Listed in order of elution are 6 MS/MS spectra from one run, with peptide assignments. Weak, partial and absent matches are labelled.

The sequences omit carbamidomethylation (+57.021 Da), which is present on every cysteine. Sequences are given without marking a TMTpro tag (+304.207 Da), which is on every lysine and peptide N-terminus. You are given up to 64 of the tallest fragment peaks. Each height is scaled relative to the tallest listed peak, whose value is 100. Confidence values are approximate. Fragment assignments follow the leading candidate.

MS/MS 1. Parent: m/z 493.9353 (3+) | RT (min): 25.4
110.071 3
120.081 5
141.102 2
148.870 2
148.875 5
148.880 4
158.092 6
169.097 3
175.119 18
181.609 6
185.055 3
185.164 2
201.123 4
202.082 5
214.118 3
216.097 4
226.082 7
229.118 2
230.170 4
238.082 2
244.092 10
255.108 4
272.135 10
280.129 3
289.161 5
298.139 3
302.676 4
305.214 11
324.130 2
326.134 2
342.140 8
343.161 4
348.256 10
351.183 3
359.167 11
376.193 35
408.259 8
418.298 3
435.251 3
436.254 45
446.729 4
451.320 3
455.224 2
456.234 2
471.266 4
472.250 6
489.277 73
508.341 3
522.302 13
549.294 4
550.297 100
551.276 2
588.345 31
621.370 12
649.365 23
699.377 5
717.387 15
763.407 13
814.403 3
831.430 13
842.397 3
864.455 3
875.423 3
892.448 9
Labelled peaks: 175.119 = y1 +R | 289.161 = y2 +N | 376.193 = y3 +S | 489.277 = y4 +I | 588.345 = y5 +V | 717.387 = y6 +E | 831.430 = y7 +N | 436.254 = b1 +M | 550.297 = b2 +N | 649.365 = b3 +V | 763.407 = b4 +N | 892.448 = b5 +E | 158.092 = y1-NH3 | 272.135 = y2-NH3 | 359.167 = y3-NH3 | 471.266 = y4-H2O | 472.250 = y4-NH3 | 699.377 = y6-H2O | 814.403 = y7-NH3 | 875.423 = b5-NH3 | 408.259 = a1 | 522.302 = a2 | 621.370 = a3 | 864.455 = a5 | 201.123 = int IS | 202.082 = int SN | 214.118 = int NV | 216.097 = int NE-CO | 226.082 = int NE-H2O | 229.118 = int EV | 244.092 = int NE | 343.161 = int VNE | 305.214 = cleaved tag
Candidate: MNVNEVISNR
How sure: secure
Explained intensity: 82%
Cleavages seen: 9 of 9
Organism: Homo sapiens
Order taken from the database: none

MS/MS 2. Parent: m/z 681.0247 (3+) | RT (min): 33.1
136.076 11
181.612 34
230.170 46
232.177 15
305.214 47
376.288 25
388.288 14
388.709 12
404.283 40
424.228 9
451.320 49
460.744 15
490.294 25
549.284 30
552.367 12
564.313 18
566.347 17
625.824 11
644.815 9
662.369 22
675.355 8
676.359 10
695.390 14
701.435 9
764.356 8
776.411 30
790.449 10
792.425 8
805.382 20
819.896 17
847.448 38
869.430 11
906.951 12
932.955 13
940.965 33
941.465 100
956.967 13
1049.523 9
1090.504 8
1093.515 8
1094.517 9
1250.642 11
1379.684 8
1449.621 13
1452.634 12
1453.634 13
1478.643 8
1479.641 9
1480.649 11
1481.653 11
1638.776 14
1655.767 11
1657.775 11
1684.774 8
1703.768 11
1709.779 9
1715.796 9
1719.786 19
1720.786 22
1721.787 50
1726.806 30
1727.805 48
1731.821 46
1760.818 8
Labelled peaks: 451.320 = y1 +K | 552.367 = y2 +T | 1049.523 = y7 | 404.283 = b1 +V | 564.313 = b2 +C | 792.425 = b4 +VE | 376.288 = a1 | 675.355 = prec-NH3+++ | 305.214 = cleaved tag
Candidate: VCVETVESGAMTK with a sodium ion in place of a proton (+21.982 Da); the site is not settled
How sure: uncertain

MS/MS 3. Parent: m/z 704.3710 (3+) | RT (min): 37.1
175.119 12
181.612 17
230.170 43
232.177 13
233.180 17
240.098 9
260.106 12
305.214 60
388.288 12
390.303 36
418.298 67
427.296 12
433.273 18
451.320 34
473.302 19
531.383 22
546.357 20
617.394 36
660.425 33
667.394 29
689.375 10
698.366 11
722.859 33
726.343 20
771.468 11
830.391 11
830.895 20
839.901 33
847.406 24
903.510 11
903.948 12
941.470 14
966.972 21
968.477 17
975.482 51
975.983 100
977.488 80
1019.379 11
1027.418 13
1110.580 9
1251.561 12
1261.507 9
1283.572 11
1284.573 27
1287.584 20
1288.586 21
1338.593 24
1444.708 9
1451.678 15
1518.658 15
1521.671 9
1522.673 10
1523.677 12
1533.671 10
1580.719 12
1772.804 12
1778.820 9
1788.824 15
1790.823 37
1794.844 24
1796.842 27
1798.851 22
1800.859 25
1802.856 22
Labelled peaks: 451.320 = y1 +K | 667.394 = y3 +SE | 1251.561 = y9 | 1338.593 = y10 +S | 1451.678 = y11 +L | 726.343 = y11++ | 1580.719 = y12 +E | 847.406 = y13++ +L | 418.298 = b1 +I | 531.383 = b2 +L | 660.425 = b3 +E | 1444.708 = b11 | 390.303 = a1 | 698.366 = prec-H2O+++ | 305.214 = cleaved tag
Candidate: ILELSGSSSEDSEK with a sodium ion in place of a proton (+21.982 Da) (unlocalised)
How sure: probable
Organism: Homo sapiens

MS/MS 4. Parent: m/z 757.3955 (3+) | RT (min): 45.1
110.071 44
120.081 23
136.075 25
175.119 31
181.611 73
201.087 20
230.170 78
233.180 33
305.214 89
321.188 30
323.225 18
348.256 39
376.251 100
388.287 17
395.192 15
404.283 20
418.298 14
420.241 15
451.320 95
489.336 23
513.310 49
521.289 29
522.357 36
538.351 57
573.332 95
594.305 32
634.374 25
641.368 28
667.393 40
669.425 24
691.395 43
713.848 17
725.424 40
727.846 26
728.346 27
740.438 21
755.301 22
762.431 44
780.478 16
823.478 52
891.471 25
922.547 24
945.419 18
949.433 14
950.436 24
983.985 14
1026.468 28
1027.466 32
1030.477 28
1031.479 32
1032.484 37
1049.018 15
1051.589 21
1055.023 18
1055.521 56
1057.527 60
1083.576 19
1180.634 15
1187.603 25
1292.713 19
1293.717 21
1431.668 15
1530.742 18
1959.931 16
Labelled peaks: 451.320 = y1 +K | 522.357 = y2 +A | 669.425 = y3 +F | 1187.603 = y7 | 594.305 = y7++ | 1431.668 = y9 +ED | 1530.742 = y10 +V | 376.251 = b1 +A | 513.310 = b2 +H | 641.368 = b3 +Q | 321.188 = b3++ | 740.438 = b4 +V | 1083.576 = b7 +VED | 727.846 = b10++ +GYE[Cation:Na] | 348.256 = a1 | 110.071 = imm(H) | 120.081 = imm(F) | 136.075 = imm(Y) | 305.214 = cleaved tag | 728.346 = b10++ isotope
Candidate: AHQVVEDGYEFFAK and a sodium ion in place of a proton (+21.982 Da), position not fixed by the fragments
How sure: probable

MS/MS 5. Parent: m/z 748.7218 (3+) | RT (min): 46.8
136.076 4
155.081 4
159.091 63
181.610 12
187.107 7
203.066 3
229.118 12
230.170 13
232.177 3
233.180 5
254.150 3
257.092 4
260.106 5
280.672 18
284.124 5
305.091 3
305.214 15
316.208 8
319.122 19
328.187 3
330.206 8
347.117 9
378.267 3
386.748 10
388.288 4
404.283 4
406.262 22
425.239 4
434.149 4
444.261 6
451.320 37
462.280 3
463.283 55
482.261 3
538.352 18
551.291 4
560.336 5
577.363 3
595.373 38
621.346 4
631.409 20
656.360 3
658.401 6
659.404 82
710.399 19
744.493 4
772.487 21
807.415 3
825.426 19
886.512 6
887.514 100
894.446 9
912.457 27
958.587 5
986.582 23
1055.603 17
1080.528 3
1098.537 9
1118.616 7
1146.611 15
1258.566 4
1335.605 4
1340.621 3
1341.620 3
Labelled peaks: 451.320 = y1 +K | 538.352 = y2 +S | 595.373 = y3 +G | 710.399 = y4 +D | 825.426 = y5 +D | 912.457 = y6 +S | 1098.537 = y7 +W | 1258.566 = y8 +C | 406.262 = b1 +T | 463.283 = b2 +G | 560.336 = b3 +P | 659.404 = b4 +V | 772.487 = b5 +L | 887.514 = b6 +D | 986.582 = b7 +V | 1146.611 = b8 +C | 577.363 = y3-H2O | 807.415 = y5-H2O | 894.446 = y6-H2O | 1080.528 = y7-H2O | 1340.621 = y9-NH3 | 378.267 = a1 | 631.409 = a4 | 744.493 = a5 | 958.587 = a7 | 1118.616 = a8 | 155.081 = int GP | 203.066 = int SD | 229.118 = int LD | 254.150 = int GPV | 260.106 = int VC | 319.122 = int CW-CO | 328.187 = int VLD | 347.117 = int CW | 425.239 = int PVLD | 434.149 = int CWS | 159.091 = imm(W) | 305.214 = cleaved tag | 1341.620 = y9-NH3 isotope
Candidate: TGPVLDVCWSDDGSK
How sure: secure
Explained intensity: 81%
Cleavages seen: 14 of 14
Organism: Homo sapiens
Order taken from the database: none

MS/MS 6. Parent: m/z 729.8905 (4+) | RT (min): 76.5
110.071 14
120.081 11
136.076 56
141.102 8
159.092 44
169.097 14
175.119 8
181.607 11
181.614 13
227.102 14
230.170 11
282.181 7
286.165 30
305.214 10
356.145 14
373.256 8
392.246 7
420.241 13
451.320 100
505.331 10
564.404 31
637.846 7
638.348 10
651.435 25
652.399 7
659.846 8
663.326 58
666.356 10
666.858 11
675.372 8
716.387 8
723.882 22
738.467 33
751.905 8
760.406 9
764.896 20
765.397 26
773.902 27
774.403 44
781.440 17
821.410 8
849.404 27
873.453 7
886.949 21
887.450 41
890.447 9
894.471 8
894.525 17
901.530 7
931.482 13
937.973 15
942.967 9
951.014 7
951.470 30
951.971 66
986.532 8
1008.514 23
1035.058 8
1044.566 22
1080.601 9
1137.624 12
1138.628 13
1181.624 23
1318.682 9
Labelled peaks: 451.320 = y1 +K | 564.404 = y2 +L | 651.435 = y3 +S | 738.467 = y4 +S | 901.530 = y5 +Y | 392.246 = b1 +S | 505.331 = b2 +I | 652.399 = b3 +F | 781.440 = b4 +E | 894.525 = b5 +L | 1080.601 = b6 +W | 1137.624 = b7 +G | 637.846 = b8++ +H | 666.356 = b9++ +G | 773.902 = b11++ +QS | 886.949 = b13++ +PE | 951.470 = b14++ +E | 764.896 = b11-H2O++ | 227.102 = int PE | 356.145 = int PEE | 110.071 = imm(H) | 120.081 = imm(F) | 136.076 = imm(Y) | 159.092 = imm(W) | 305.214 = cleaved tag | 638.348 = b8++ isotope | 666.858 = b9++ isotope | 765.397 = b11-H2O++ isotope | 774.403 = b11++ isotope | 887.450 = b13++ isotope | 951.971 = b14++ isotope | 1138.628 = b7 isotope
Candidate: SIFELWGHGQSPEELYSSLK via the M+1 peak
How sure: secure
Explained intensity: 63%
Cleavages seen: 17 of 19
Organism: Homo sapiens
Order taken from the database: Q10-S11, P12-E13

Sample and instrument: Sample: Homo sapiens. Proteolysis was carried out with trypsin. The peptide ions were fragmented by HCD; the mass spectrometer was Orbitrap Eclipse.